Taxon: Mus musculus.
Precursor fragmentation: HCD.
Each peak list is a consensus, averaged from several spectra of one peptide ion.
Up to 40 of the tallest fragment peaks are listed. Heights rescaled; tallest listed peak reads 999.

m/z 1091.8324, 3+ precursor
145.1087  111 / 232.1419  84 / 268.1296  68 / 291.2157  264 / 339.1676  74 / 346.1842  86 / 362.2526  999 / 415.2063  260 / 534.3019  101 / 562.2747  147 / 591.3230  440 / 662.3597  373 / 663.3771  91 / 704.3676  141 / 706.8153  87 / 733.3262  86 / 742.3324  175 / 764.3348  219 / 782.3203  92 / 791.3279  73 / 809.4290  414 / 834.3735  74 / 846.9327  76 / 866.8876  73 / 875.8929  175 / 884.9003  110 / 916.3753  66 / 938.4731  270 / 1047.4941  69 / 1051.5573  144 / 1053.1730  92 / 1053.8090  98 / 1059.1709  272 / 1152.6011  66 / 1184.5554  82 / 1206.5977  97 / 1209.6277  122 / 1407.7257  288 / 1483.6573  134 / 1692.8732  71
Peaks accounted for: 291.22 is y(1)+; 362.25 is y(2)+; 534.30 is y(4)+; 591.32 is y(5)+; 662.36 is y(6)+; 809.43 is y(7)+; 938.47 is y(8)+; 1051.56 is y(9)+; 1152.60 is y(10)+; 1209.63 is y(11)+; 1407.73 is y(13)+; 704.37 is y(13)++; 1692.87 is y(16)+; 846.93 is y(16)++; 1206.60 is y(22)++; 232.14 is b(1)+; 346.18 is b(2)+; 791.33 is b(12)++; 415.21 is b(3)-H3PO4+; 562.27 is b(4)-H3PO4+; 764.33 is b(6)-H3PO4+; 706.82 is b(11)-H3PO4++; 1483.66 is b(12)-H3PO4+; 742.33 is b(12)-H3PO4++; 782.32 is b(12)-H2O++; 834.37 is b(14)-H3PO4++; 884.90 is b(15)-H3PO4++; 1059.17 is precursor-H3PO4+++; 145.11 is tag ion
Candidate peptides:
1. (+144.10)-SNS(+79.97)FSDEREFSAPSTPTGTLEFAGGDAK(+144.10), 0.90
2. (+144.10)-SNSFS(+79.97)DEREFSAPSTPTGTLEFAGGDAK(+144.10), 0.05
Formula: C132[13C]6H210N35[15N]2O53P
Matched intensity: 86%
Bonds covered: 15 of 27